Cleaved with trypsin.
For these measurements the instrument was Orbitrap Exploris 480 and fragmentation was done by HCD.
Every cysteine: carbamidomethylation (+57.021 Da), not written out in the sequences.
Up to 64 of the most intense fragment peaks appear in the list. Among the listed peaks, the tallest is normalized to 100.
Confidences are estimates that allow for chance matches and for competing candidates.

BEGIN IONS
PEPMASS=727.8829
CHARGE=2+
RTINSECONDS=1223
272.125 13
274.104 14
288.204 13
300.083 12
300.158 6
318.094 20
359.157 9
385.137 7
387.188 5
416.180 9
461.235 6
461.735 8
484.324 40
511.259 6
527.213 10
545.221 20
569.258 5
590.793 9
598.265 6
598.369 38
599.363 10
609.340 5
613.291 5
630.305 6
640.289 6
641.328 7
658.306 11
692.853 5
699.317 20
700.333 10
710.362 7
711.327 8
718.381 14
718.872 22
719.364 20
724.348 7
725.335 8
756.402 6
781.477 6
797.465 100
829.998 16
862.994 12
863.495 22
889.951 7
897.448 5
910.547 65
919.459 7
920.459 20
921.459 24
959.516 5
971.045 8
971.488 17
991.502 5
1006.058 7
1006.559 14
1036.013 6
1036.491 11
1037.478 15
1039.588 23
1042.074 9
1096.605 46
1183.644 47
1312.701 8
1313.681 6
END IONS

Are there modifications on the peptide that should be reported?
None to report.

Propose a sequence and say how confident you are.
AAESGELAQNPVLR (very strong)

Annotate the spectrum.
b3 272.125; int(ESG) 274.104; y2 288.204; int(GEL) 300.158; b4 359.157; int(SGEL) 387.188; b5 416.180; y4 484.324; b6-H2O 527.213; b6 545.221; y5 598.369; b7-H2O 640.289; b7 658.306; b8-H2O 711.327; parent-H2O++ 718.872; parent-NH3++ 719.364; y7 797.465; y8 910.547; y9 1039.588; y10 1096.605; y11 1183.644; y12 1312.701

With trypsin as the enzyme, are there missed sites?
No missed cleavages.

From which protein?
2,3-bisphosphoglycerate-independent phosphoglycerate mutase (gpmI, Q1DCX8), residues 86 to 99.

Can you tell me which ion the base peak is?
The identity of the m/z 797.465 peak is y7: the last 7 residues (AQNPVLR), charge 1+.

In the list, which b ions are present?
b3, b4, b5, b6 and b7.